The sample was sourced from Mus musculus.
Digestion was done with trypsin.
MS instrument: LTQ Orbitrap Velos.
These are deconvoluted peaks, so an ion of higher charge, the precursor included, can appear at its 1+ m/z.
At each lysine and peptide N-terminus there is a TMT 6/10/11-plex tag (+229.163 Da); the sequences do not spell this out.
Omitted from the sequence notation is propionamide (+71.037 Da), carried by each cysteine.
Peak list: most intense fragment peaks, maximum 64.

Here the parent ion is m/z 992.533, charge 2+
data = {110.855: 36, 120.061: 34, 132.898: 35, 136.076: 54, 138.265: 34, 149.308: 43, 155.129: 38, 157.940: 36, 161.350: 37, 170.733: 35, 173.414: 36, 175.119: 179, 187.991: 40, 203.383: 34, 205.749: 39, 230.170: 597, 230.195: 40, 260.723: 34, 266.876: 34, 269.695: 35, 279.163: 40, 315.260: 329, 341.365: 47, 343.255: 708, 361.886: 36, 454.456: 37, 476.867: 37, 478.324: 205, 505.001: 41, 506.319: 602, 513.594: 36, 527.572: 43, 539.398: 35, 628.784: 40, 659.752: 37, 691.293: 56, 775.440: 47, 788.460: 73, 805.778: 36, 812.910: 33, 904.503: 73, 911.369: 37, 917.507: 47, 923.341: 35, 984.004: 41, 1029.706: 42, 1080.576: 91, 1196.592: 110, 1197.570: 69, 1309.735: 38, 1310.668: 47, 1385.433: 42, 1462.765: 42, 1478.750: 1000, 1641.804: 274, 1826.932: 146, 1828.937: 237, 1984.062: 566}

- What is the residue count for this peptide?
  The peptide is 15 residues long.

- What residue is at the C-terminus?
  It is arginine (R).

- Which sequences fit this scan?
  LYPATEYEISLNSVR - 99%

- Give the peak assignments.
  136.076 = Y immonium; 175.119 = y1; 230.170 = tag ion; 315.260 = a1; 343.255 = b1; 478.324 = a2; 506.319 = b2; 691.293 = PATEYE internal; 775.440 = b5; 788.460 = y7; 812.910 = y14-NH3^2; 904.503 = b6; 917.507 = y8; 984.004 = precursor-NH3^2; 1080.576 = y9; 1196.592 = b8; 1310.668 = y11; 1478.750 = y13; 1641.804 = y14; 1984.062 = precursor

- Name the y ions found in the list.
  y1, y7, y8, y9, y11, y13 and y14.

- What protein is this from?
  Tenascin-R (Tnr, Q8BYI9), residues 923 to 937.

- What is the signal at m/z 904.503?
  mz=904.503; ion=b6; description=the first 6 residues (LYPATE), charge 1+